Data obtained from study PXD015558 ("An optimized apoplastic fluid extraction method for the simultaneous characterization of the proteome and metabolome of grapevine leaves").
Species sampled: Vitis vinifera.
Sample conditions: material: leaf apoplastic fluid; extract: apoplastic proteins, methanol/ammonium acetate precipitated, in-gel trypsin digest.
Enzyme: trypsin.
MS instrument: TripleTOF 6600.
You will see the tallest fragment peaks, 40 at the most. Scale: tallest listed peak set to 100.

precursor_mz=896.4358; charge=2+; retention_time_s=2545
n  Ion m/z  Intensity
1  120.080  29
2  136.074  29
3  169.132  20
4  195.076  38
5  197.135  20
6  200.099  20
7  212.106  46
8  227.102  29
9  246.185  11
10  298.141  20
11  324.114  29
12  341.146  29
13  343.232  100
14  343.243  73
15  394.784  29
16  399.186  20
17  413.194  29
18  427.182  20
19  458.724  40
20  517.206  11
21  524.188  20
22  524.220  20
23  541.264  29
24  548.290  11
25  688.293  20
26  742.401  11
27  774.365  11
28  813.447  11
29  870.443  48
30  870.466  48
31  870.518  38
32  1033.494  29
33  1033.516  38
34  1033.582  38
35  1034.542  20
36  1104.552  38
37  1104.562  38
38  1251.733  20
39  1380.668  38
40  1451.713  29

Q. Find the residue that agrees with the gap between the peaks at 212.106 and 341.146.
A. Gap: 129.040 | Match: glutamate (E) | Residue mass: 129.043

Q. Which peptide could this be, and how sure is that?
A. NPEAEFAYGAGNIDPVK - very strong

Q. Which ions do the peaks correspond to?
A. {"imm F": 120.08, "imm Y": 136.07, "b2-NH3+": 195.08, "b2+": 212.11, "PE internal": 227.10, "y2+": 246.19, "PEA internal": 298.14, "b3-NH3+": 324.11, "b3+": 341.15, "y3+": 343.23, "PEAE internal": 427.18, "b5-NH3+": 524.19, "b6+": 688.29, "y7+": 742.40, "y8+": 813.45, "y9+": 870.47, "y10+": 1033.52, "y11+": 1104.56, "y13+": 1380.67, "y14+": 1451.71}